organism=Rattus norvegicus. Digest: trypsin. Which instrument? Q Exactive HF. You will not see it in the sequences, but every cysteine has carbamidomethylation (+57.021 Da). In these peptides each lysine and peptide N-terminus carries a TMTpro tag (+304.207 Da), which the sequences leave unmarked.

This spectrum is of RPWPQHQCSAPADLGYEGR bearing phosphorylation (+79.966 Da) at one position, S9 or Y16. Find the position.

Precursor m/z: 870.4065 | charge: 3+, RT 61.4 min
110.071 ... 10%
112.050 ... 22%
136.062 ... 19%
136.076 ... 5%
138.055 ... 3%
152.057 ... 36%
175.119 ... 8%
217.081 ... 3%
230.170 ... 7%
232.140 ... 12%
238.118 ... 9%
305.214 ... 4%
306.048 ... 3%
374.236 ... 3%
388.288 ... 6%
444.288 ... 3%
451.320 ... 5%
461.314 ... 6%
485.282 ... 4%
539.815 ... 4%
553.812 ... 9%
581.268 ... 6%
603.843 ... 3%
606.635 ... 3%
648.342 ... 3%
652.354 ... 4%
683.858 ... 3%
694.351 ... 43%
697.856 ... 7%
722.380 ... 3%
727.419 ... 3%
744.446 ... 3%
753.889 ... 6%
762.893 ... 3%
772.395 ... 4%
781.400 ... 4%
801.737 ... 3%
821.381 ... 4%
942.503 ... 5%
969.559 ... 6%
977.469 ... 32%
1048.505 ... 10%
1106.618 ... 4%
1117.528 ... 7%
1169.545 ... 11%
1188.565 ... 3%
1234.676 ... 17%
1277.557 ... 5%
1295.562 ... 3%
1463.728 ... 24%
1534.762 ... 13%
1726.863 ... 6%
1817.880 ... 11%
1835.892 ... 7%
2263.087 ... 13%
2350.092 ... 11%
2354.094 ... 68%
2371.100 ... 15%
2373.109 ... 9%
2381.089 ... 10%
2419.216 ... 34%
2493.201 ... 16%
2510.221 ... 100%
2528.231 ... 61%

Modification at S9 explains y6+ at 694.351, y9+ at 977.469 and y10+ at 1048.505; modification at Y16 does not. The modified residue is S9: RPWPQHQCS[Phospho]APADLGYEGR.

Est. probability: 0.99
Assignments: immonium H (110.071); immonium Y (136.076); y1+ (175.119); y2+ (232.140); whole tag (305.214); b1+ (461.314); b5++ (485.282); b6++ (553.812); y5+ (581.268); y6+ (694.351); b8++ (697.856); b3-NH3+ (727.419); b3+ (744.446); b5+ (969.559); y9+ (977.469); y10+ (1048.505); b6+ (1106.618); y11-H3PO4+ (1117.528); b7+ (1234.676); y12-H3PO4+ (1277.557); b9-H3PO4+ (1463.728); b10-H3PO4+ (1534.762); b13-H3PO4+ (1817.880)